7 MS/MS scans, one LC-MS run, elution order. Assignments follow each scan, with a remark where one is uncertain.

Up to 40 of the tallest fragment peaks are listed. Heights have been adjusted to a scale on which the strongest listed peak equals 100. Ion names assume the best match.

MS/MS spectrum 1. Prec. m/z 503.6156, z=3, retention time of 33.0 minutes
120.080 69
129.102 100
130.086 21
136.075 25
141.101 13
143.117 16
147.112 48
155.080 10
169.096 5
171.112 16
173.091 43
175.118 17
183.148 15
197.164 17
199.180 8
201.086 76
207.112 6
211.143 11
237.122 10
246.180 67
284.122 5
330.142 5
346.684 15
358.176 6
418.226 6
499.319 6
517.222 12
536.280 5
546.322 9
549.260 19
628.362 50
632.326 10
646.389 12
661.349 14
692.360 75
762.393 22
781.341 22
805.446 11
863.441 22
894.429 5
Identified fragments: 129.102 is y1-H2O, 120.080 is Imm-F, 246.180 is y2, 147.112 is y1, 762.393 is y6, 863.441 is y7, 130.086 is y1-NH3, 661.349 is y5, 141.101 is b3-H2O 2+, 517.222 is internal TDKD(+57.02), 646.389 is b6, 632.326 is b11 2+, 546.322 is y4, 499.319 is b5, 418.226 is y3
Peptide call: KIGLSFTTDKD(+57.02)VK
Assignment confidence: tentative
Also possible: KIGLSFTTDK(+57.02)DVK [doubtful]

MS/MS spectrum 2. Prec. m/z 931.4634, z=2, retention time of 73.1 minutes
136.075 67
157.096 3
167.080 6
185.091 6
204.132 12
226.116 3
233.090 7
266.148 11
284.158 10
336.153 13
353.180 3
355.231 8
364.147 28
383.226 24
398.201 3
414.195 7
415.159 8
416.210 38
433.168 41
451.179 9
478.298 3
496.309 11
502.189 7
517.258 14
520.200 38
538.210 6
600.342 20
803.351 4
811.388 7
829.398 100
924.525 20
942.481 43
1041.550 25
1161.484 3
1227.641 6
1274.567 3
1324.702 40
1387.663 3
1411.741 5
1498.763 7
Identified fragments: 829.398 is y8, 136.075 is Imm-Y, 942.481 is y9, 433.168 is b4-H2O, 1324.702 is y13, 520.200 is b5-H2O, 416.210 is y4, 364.147 is b3, 1041.550 is y10, 383.226 is internal PSVV, 517.258 is y5, 336.153 is a3, 204.132 is y2, 496.309 is internal PSVVL, 266.148 is internal PSV-H2O, 284.158 is internal PSV, 451.179 is b4, 1498.763 is y15, 811.388 is y8-H2O, 414.195 is internal PSQT, 185.091 is internal SP, 538.210 is b5, 1227.641 is y12, 167.080 is internal SP-H2O, 1411.741 is y14, 803.351 is b8-H2O, 398.201 is y4-H2O, 157.096 is internal SP-CO
Peptide call: (+27.99)-TAYSSPSVVLPSQTPDGK
Assignment confidence: fairly confident
Elemental formula: C81H128N20O30 | Explained intensity: 87% | Bonds covered: 10 of 17 | From protein: Dolichyl-diphosphooligosaccharide--protein glycosyltransferase subunit STT3 (STT3, P39007) | Protein positions: 472-489

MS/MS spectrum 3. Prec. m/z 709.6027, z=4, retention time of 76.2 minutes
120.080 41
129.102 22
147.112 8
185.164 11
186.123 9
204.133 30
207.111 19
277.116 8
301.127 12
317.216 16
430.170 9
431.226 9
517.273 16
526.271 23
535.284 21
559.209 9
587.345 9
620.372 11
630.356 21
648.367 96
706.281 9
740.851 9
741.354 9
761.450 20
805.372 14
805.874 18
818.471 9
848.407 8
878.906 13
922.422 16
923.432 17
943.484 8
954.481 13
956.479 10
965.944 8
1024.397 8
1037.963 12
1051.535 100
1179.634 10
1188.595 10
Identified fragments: 1051.535 is y10, 648.367 is b6, 120.080 is Imm-F, 204.133 is y2, 526.271 is y10 2+, 129.102 is y1-H2O, 535.284 is b5, 630.356 is b6-H2O, 761.450 is b7, 805.874 is y14 2+ isotope, 517.273 is b5-H2O, 317.216 is y3, 922.422 is y16 2+, 805.372 is y14 2+, 878.906 is y15 2+, 954.481 is y9, 1037.963 is y19 2+, 301.127 is internal YH, 620.372 is a6, 1188.595 is y11, 741.354 is y13 2+ isotope, 559.209 is internal EEYH, 818.471 is b8, 430.170 is internal EYH, 186.123 is y2-H2O, 740.851 is y13 2+, 965.944 is y17 2+, 147.112 is y1, 277.116 is internal FE
Peptide call: KASFTLIGSSSFEEYHPPND(-18.01)ESLLGK
Assignment confidence: leaning
Also possible: KASFTLIGSSSFEEYHPPNDE(-18.01)SLLGK [doubtful]; KASFTLIGSSSFEEYHPPNDES(-18.01)LLGK [doubtful]
From protein: Dolichyl-diphosphooligosaccharide--protein glycosyltransferase subunit 1 (OST1, P41543) | Protein positions: 172-197

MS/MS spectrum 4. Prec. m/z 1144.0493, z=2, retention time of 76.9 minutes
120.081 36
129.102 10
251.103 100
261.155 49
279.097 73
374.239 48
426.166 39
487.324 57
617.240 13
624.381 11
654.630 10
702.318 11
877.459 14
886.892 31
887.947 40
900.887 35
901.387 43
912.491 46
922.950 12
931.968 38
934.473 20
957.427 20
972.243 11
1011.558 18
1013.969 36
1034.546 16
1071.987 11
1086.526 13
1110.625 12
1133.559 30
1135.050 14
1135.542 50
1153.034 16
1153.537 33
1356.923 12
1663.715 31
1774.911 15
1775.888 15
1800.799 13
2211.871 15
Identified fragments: 251.103 is a2, 279.097 is b2, 487.324 is y4, 1135.542 is parent-NH3 2+, 261.155 is y2, 374.239 is y3, 912.491 is y8, 901.387 is b16 2+ isotope, 887.947 is y16 2+, 426.166 is b3, 120.081 is Imm-F, 1013.969 is b18 2+, 900.887 is b16 2+, 1663.715 is b15, 957.427 is b17 2+, 1011.558 is y9, 1774.911 is y16, 1135.050 is parent-H2O 2+, 1086.526 is y19 2+, 1110.625 is y10, 922.950 is y17-NH3 2+, 624.381 is y5, 129.102 is y1-H2O
Peptide call: DYFSPSSEELVVSSNHLLNK with a sodium ion in place of a proton (+21.982 Da); the site is not settled
Assignment confidence: fairly confident
From protein: Dolichyl-diphosphooligosaccharide--protein glycosyltransferase subunit WBP1 (WBP1, P33767) | Protein positions: 142-161

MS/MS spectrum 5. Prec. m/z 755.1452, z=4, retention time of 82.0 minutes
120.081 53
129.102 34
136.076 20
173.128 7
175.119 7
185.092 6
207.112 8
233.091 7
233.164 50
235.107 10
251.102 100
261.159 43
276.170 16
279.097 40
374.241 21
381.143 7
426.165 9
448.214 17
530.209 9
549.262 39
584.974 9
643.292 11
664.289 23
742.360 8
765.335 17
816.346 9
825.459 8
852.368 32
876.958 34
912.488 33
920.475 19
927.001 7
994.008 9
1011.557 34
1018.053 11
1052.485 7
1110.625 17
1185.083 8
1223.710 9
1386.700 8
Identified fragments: 120.081 is Imm-F, 233.164 is a2, 261.159 is b2, 549.262 is y5, 852.368 is y8, 664.289 is y6, 374.241 is b3, 765.335 is y7, 448.214 is y4, 276.170 is internal FK, 1018.053 is b18-H2O 2+, 1185.083 is y22 2+, 927.001 is b16 2+, 1052.485 is y10, 175.119 is y1, 185.092 is internal SP
Peptide call: LFIFKPNSPSILDH(+57.02)SVISISTDTGSER
Assignment confidence: doubtful
Also possible: LFIFKPNSPSILD(+57.02)HSVISISTDTGSER [doubtful]; LFIFK(+57.02)PNSPSILDHSVISISTDTGSER [doubtful]

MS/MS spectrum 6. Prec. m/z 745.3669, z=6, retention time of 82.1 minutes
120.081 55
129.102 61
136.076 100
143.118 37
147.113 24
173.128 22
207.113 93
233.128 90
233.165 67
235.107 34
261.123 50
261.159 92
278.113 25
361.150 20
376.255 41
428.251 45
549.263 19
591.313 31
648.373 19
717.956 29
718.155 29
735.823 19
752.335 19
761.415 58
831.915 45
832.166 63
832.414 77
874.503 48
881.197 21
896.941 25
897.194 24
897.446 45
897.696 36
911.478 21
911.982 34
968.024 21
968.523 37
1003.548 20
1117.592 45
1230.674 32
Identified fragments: 136.076 is Imm-Y, 207.113 is a2, 129.102 is y1-H2O, 120.081 is Imm-F, 376.255 is y3, 968.523 is y16 2+ isotope, 235.107 is b2, 911.982 is y15 2+ isotope, 147.113 is y1, 911.478 is y15 2+, 968.024 is y16 2+
Peptide call: SFYN(+0.98)TVGIPYPEHVGM(+15.99)SEEQHLLWETNRLPLSAYDTKK
Assignment confidence: doubtful
Also possible: SFYNTVGIPYPEHVGM(+15.99)SEEQ(+0.98)HLLWETNRLPLSAYDTKK [doubtful]; SFYNTVGIPYPEHVGM(+15.99)SEEQHLLWETNRLPLSAYDTKK as its M+1 isotope [doubtful]

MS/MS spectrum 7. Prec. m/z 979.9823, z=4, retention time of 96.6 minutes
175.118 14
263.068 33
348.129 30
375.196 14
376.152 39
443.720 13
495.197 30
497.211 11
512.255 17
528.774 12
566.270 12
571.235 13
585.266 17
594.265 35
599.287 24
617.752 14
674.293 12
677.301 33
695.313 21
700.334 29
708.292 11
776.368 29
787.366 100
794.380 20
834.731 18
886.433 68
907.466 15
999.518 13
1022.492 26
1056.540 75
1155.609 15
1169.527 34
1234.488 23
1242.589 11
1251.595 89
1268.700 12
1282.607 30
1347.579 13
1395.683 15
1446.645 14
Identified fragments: 787.366 is y7, 1251.595 is y23 2+, 1056.540 is y10, 886.433 is y8, 376.152 is internal LDM(+15.99), 263.068 is internal DM(+15.99), 700.334 is y6, 599.287 is y5, 834.731 is y23 3+, 512.255 is y4, 1155.609 is y11, 375.196 is y3, 175.118 is y1, 443.720 is y8 2+, 999.518 is y9, 571.235 is internal PEGATD, 528.774 is y10 2+, 1268.700 is y12, 497.211 is b4-H2O, 1242.589 is y23-H2O 2+
Peptide call: Q(+0.98)THFVTVLDM(+15.99)LLPEGATDHYFTDLVGLVSTSHAER
Assignment confidence: tentative
Also possible: QTHFVTVLDM(+15.99)LLPEGATDHYFTDLVGLVSTSHAER as its M+1 isotope [tentative]
From protein: Dolichyl-diphosphooligosaccharide--protein glycosyltransferase subunit 1 (OST1, P41543) | Protein positions: 284-318

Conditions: The sample was prepared from Saccharomyces cerevisiae. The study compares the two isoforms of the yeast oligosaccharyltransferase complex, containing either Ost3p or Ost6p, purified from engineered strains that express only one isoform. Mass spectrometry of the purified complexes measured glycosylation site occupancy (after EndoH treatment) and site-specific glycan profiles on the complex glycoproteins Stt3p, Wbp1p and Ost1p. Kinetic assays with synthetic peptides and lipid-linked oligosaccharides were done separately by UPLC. Sample details: strain: BY4742 derivative; material: purified oligosaccharyltransferase complex; genotype: OST3 complex only (ost6 deletion, OST3 overexpression, OST4-1D4 tag); extract: tryptic peptides, EndoH deglycosylated. Enzymatic digestion was performed using trypsin. The instrument was Q Exactive, and the fragmentation method was HCD.